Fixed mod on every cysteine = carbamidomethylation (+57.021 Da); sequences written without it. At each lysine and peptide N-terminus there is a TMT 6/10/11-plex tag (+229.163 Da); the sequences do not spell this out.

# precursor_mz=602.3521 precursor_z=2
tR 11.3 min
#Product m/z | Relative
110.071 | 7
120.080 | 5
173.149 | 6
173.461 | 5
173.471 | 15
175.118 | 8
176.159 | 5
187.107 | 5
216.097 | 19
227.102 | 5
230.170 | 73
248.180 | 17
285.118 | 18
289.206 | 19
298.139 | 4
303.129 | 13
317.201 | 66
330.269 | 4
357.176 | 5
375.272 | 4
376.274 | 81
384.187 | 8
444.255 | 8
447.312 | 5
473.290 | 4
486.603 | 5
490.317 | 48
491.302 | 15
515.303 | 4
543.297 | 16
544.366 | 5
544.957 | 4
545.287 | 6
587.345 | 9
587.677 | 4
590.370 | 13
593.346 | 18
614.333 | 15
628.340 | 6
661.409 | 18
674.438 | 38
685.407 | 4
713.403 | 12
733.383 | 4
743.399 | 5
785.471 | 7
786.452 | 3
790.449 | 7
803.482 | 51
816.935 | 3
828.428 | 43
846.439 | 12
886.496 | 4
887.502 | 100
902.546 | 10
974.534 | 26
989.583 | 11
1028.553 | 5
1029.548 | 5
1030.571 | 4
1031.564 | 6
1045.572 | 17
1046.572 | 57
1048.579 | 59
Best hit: SPEAVDK
ID confidence: 0.99
Competing matches: -
PTMs: only the fixed ones; Precursor mass error: -1.3 ppm; Cleavages seen: 6 of 6; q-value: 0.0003
Labelled peaks: 376.274 = y1, 491.302 = y2, 590.370 = y3, 661.409 = y4, 790.449 = y5, 887.502 = y6, 444.255 = y6++, 317.201 = b1, 543.297 = b3, 614.333 = b4, 713.403 = b5, 828.428 = b6, 473.290 = y2-H2O, 289.206 = a1, 515.303 = a3, 685.407 = a5, 593.346 = precursor-H2O++, 227.102 = int(PE), 298.139 = int(PEA), 230.170 = cleaved tag

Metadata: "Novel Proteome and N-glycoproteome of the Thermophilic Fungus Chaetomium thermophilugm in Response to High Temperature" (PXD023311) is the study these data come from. The sample material stems from Thermochaetoides thermophila. Conditions of this sample: strain: CGMCC 3.17990; material: mycelium; medium: CCM medium; time: 3 days growth; temperature: 30, 50 and 55 °C mixed in one TMT set; fraction: 7. The sample was digested using trypsin. MS/MS on Q Exactive Plus, fragmentation by HCD.